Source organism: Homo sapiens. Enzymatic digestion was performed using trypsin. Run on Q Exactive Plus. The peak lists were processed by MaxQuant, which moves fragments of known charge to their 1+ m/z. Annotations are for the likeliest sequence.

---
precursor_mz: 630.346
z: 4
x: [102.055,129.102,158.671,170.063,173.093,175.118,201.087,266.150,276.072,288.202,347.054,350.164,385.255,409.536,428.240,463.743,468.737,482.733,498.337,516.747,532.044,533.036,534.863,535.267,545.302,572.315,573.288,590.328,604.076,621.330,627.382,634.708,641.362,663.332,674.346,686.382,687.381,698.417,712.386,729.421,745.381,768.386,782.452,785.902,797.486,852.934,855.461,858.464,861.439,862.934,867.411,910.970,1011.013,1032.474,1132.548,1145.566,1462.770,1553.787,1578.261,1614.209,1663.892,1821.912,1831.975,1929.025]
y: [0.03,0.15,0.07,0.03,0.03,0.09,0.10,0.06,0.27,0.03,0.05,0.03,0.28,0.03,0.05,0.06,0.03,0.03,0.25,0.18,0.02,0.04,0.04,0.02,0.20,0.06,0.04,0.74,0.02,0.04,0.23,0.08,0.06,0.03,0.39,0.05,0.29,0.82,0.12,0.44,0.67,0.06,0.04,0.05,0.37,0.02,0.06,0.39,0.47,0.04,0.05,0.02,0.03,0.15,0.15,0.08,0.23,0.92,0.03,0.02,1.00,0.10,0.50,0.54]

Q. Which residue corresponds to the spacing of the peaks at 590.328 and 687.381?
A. Peak-to-peak difference 97.053; matches proline (P), residue mass 97.053.

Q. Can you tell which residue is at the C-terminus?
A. Arginine, R.

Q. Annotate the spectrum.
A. 175.118 y1 +R | 288.202 y2 +L | 385.255 y3 +P | 498.337 y4 +I | 627.382 y5 +E | 698.417 y6 +A | 797.486 y7 +V | 1663.892 y15 | 1831.975 y17 +PA | 1929.025 y18 +P | 590.328 b5 | 687.381 b6 +P | 855.461 b8 +PA | 428.240 b8++ | 1553.787 b14 | 861.439 b16++ +PA | 910.970 b17++ +V | 1011.013 b19++ +AE | 674.346 b19+++ | 572.315 b5-H2O | 768.386 b14-H2O++ | 852.934 b16-NH3++ | 173.093 internal AE-CO | 201.087 internal AE | 266.150 internal PPA | 102.055 imm(E)

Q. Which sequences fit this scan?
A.
1) KQFSVPPAPTRPSC(cam)PAVAEIPLR (secure, 99%)